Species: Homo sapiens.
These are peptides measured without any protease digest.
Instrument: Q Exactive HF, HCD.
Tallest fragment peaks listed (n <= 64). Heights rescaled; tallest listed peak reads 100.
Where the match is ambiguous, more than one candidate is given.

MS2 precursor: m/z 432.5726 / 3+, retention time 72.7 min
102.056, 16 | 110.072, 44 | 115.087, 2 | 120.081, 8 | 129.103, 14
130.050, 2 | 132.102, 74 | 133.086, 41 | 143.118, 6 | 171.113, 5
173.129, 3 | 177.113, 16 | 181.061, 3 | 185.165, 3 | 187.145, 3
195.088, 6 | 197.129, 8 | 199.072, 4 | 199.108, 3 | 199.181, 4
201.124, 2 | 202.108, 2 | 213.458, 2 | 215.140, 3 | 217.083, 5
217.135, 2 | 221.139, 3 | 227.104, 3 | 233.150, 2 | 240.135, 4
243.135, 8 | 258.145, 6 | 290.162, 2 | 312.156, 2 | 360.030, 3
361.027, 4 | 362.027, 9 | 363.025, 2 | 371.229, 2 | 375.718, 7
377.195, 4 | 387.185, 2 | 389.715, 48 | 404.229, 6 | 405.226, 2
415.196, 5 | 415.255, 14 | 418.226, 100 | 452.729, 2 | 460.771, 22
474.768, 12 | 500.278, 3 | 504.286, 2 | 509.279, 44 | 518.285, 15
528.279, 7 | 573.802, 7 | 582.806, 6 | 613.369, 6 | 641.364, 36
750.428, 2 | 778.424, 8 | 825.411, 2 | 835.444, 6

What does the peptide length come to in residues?
Number of residues: 11.

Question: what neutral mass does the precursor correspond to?
Mass (neutral) 1294.696 Da, computed as (m/z − 1.00728) × 3.

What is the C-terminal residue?
L/I = leucine or isoleucine.

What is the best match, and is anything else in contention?
REELLHGISEL
Est. probability: 99%

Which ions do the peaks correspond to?
imm E 102.056
imm H 110.072
y1 132.102
GI-CO internal 143.118
GI internal 171.113
IS-CO internal 173.129
HG internal 195.088
SE-H2O internal 199.072
IS internal 201.124
SE internal 217.083
GIS-H2O internal 240.135
y2-H2O 243.135
GIS internal 258.145
GISE internal 387.185
b6++ 389.715
b3 415.196
b7++ 418.226
b8++ 474.768
y5-H2O 500.278
b9-H2O++ 509.279
y5 518.285
b4 528.279
b10-H2O++ 573.802
b10++ 582.806
a5 613.369
b5 641.364
a6 750.428
b6 778.424
b7 835.444

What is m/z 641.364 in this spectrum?
Ion: b5. m/z: 641.364. Corresponds to the first 5 residues (REELL), charge 1+.